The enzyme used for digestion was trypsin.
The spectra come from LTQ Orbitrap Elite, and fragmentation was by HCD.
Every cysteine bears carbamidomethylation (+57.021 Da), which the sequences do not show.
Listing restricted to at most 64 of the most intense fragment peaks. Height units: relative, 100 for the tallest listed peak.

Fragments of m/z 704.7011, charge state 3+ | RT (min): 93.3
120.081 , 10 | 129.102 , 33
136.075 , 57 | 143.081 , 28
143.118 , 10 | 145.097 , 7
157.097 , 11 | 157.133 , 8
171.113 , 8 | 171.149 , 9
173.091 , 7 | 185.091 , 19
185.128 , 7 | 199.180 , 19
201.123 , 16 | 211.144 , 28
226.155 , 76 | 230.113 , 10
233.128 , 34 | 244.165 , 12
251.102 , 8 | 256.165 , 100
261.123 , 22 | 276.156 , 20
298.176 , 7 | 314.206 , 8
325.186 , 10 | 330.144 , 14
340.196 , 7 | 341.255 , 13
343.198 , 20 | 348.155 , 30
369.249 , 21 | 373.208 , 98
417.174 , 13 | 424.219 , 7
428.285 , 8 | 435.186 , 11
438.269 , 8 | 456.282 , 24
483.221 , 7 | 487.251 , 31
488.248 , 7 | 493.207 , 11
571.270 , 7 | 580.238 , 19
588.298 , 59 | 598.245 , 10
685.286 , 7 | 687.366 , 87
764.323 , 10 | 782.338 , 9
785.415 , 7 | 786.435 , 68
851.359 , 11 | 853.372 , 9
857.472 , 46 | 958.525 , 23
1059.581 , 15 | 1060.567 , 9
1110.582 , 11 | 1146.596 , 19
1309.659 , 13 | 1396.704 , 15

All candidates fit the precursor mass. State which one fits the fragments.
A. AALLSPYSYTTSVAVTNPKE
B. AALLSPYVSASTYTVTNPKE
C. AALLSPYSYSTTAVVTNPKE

Option C.

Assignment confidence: almost certain
Fragment annotation: 136.075 -> imm(Y); 143.081 -> b2; 143.118 -> AV-28 internal; 145.097 -> TA-28 internal; 157.097 -> SP-28 internal; 157.133 -> AL-28 internal; 171.113 -> AV internal; 173.091 -> TA internal; 185.091 -> SP internal; 185.128 -> AL internal; 201.123 -> LS internal; 226.155 -> PK internal; 233.128 -> PY-28 internal; 251.102 -> YS internal; 256.165 -> b3; 261.123 -> PY internal; 276.156 -> y2; 298.176 -> LSP internal; 314.206 -> LLS internal; 330.144 -> SPY-18 internal; 340.196 -> NPK internal; 341.255 -> a4; 348.155 -> SPY internal; 369.249 -> b4; 373.208 -> y3; 428.285 -> a5; 435.186 -> SPYS internal; 438.269 -> b5-18; 456.282 -> b5; 487.251 -> y4; 571.270 -> y5-17; 588.298 -> y5; 687.366 -> y6; 785.415 -> b8-18; 786.435 -> y7; 857.472 -> y8; 958.525 -> y9; 1146.596 -> y11; 1309.659 -> y12; 1396.704 -> y13